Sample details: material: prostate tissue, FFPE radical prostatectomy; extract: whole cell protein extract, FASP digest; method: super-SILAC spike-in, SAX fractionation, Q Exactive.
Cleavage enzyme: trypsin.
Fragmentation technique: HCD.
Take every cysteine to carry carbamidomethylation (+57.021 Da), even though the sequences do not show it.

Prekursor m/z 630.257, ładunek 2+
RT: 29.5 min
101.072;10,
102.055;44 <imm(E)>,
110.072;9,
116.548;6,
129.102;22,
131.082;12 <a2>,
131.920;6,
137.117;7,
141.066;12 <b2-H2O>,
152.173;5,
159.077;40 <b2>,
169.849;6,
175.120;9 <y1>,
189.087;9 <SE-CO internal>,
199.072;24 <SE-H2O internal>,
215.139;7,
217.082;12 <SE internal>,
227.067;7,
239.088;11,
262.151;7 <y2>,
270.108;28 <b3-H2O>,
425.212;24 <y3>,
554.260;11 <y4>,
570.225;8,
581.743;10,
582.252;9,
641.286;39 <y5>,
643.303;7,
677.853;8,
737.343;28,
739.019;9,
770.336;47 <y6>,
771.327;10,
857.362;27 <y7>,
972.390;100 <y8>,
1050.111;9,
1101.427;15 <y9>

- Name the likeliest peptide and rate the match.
  ASEN(+0.98)SESEYSR
Confidence in the match: 99%

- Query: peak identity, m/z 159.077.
  The peak at m/z 159.077 belongs to b2, i.e. the first 2 residues (AS), charge 1+.

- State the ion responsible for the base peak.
  The peak at m/z 972.390 comes from y8, that is, the last 8 residues (NSESEYSR), charge 1+.